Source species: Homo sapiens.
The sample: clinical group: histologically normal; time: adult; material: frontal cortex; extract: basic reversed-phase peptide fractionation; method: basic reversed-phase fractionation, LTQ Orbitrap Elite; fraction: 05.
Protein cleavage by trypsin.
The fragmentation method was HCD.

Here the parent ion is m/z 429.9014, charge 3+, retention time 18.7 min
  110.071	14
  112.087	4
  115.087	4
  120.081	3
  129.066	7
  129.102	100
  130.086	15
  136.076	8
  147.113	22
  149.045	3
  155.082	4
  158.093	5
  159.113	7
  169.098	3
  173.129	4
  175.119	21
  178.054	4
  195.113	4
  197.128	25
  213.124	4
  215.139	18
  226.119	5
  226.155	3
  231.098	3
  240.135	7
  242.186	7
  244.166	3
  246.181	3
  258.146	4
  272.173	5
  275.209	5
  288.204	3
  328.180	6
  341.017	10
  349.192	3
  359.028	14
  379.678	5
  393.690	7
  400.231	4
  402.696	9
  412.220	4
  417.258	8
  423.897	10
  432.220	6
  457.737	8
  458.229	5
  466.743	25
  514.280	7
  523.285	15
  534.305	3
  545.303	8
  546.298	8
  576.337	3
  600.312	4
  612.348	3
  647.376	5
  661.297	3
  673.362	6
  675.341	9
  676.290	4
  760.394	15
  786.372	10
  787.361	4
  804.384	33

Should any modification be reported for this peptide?
Yes, record deamidation on Q6.

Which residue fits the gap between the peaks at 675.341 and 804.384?
The step is 129.043; glutamate (E) has residue mass 129.043 and matches it.

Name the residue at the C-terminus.
Lysine, symbol K.

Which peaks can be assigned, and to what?
112.087 -> immonium R-NH3; 129.102 -> y1-H2O; 130.086 -> y1-NH3; 147.113 -> y1; 215.139 -> a2; 349.192 -> y8(3+); 393.690 -> y6-H2O(2+); 400.231 -> y3-NH3; 402.696 -> y6(2+); 417.258 -> y3; 423.897 -> prec-H2O(3+); 457.737 -> y7-H2O(2+); 458.229 -> y7-NH3(2+); 466.743 -> y7(2+); 514.280 -> y8-H2O(2+); 523.285 -> y8(2+); 546.298 -> y4; 675.341 -> y5; 786.372 -> y6-H2O; 787.361 -> y6-NH3; 804.384 -> y6

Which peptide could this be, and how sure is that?
EILKEQ[+0.9840]ENRK [near certain]